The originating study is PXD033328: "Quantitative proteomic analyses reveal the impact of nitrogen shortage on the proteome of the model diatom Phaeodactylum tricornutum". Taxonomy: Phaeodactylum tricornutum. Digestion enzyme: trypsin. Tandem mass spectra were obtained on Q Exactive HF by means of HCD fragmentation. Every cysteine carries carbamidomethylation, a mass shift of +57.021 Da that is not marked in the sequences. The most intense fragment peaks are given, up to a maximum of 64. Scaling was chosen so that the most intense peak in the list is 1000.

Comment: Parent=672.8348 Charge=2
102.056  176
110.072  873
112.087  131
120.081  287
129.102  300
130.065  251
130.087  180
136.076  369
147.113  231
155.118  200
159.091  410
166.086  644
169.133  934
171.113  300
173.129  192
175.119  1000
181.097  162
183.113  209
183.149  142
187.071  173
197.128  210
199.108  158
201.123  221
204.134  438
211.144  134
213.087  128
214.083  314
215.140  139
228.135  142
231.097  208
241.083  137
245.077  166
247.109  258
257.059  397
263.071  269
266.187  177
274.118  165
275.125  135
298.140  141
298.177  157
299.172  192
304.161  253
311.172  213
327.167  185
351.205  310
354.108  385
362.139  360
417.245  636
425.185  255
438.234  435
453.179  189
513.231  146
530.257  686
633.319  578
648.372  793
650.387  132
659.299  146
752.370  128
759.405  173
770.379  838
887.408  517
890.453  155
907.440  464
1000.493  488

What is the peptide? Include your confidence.
GSSILDLEPEER (high)

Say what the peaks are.
102.06 is immonium E, 112.09 is immonium R-NH3, 175.12 is y1, 214.08 is b3-H2O, 304.16 is y2, 327.17 is b4-H2O, 513.23 is y4-NH3, 530.26 is y4, 659.30 is y5, 887.41 is y7, 1000.49 is y8